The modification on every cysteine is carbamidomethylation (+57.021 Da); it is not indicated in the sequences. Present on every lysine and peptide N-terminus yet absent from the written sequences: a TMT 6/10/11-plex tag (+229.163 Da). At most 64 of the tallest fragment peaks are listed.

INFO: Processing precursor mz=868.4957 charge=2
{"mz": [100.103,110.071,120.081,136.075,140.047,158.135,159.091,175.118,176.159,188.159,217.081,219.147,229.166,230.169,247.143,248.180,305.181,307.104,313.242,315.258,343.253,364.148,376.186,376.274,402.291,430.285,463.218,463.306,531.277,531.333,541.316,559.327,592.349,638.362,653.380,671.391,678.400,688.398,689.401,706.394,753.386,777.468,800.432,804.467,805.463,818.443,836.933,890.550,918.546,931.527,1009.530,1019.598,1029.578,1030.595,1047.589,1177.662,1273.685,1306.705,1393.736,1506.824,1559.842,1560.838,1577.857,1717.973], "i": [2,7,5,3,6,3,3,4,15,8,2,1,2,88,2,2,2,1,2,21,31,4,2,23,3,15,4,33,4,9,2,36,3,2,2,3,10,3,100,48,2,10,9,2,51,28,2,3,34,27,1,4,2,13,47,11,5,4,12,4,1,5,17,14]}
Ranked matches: {"LSEFVIEPESK": "99%"}
Formula: C74[13C]8H132N14[15N]2O24 | Theoretical neutral mass: 1734.9809 Da | Precursor error: -2.4 ppm | Explained intensity: 85% | Backbone bonds with an ion: 10 of 10 | From protein: Cyclic nucleotide-binding domain-containing protein (NEMVEDRAFT_v1g245881, A7SKJ5) | Residues: 1996-2006
Peak annotations:
689.401 y(4)
230.169 cleaved tag
805.463 b(5)
706.394 b(4)
1047.589 b(7)
559.327 b(3)
918.546 b(6)
463.306 y(2)
343.253 b(1)
818.443 y(5)
931.527 y(6)
376.274 y(1)
315.258 a(1)
430.285 b(2)
1030.595 y(7)
1393.736 y(10)
1177.662 y(8)
678.400 a(4)
777.468 a(5)
800.432 y(5)-H2O
531.333 a(3)
1273.685 b(9)
120.081 imm(F)
1019.598 a(7)
463.218 internal SEFV
364.148 internal SEF
1306.705 y(9)
592.349 y(3)
402.291 a(2)
671.391 y(4)-H2O
890.550 a(6)
541.316 b(3)-H2O
1029.578 b(7)-H2O
217.081 internal SE
247.143 internal FV
376.186 internal EFV
219.147 internal FV-CO

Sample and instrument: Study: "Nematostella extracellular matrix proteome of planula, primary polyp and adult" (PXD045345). Species of origin: Nematostella vectensis. The peptides come from proteins digested with trypsin. Data acquired on Q Exactive.